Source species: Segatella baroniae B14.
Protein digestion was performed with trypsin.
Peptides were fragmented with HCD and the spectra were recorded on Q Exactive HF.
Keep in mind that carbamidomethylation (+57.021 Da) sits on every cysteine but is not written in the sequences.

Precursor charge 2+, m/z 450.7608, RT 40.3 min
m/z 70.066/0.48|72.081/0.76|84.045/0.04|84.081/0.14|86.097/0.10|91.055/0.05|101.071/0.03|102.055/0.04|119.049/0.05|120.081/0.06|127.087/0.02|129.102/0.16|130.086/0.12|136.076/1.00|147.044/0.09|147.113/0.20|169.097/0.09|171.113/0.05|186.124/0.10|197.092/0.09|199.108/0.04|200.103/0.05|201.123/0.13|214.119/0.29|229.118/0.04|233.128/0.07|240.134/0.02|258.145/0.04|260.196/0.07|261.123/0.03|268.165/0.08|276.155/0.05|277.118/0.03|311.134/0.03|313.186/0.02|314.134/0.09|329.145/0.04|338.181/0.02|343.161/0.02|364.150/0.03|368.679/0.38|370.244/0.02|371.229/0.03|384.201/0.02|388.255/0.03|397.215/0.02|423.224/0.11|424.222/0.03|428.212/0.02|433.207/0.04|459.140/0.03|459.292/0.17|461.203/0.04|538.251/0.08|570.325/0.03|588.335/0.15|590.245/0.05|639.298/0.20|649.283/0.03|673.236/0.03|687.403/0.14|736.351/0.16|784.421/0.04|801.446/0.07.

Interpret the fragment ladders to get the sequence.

For the precursor at m/z 450.7608 in charge state 2+, the neutral mass is 899.507 Da.

y-ion series, C-terminus onward, starting at 19.018 (water plus a proton):
y1 147.113: +128.095 = K
y2 260.196: +113.083 = L/I
y3 388.255: +128.059 = Q
y4 459.292: +71.037 = A
y5 588.335: +129.043 = E
y6 687.403: +99.068 = V
y7 801.446: +114.043 = N
Difference between MH+ and the last y ion: 99.07 = V

For the b series, read from the N-terminus and start from a proton (1.007):
b2 214.119: +213.112 = a gap consistent with G + R, or N + V
b3 313.186: +99.067 = V

The assignment is VNVEAQLK, and calculation gives its mass as 899.508 Da. The masses do not tell L from I, so that choice is not read from the ladders.

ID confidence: very strong
Peaks accounted for: 72.081 is immonium V; 84.045 is immonium E-H2O; 84.081 is immonium K-NH3; 86.097 is immonium L/I; 101.071 is immonium Q; 102.055 is immonium E; 129.102 is y1-H2O; 130.086 is y1-NH3; 147.113 is y1; 186.124 is a2; 197.092 is b2-NH3; 214.119 is b2; 260.196 is y2; 311.134 is internal-EAQ-H2O; 313.186 is b3; 329.145 is internal-EAQ; 343.161 is internal-NVE; 370.244 is y3-H2O; 371.229 is y3-NH3; 388.255 is y3; 424.222 is b4-H2O; 428.212 is internal-VEAQ; 459.292 is y4; 570.325 is y5-H2O; 588.335 is y5; 687.403 is y6; 784.421 is y7-NH3; 801.446 is y7
Probably co-isolated: YPTDFEK (2+), giving 261.123 is b2; 276.155 is y2; 423.224 is y3; 538.251 is y4; 639.298 is y5; 736.351 is y6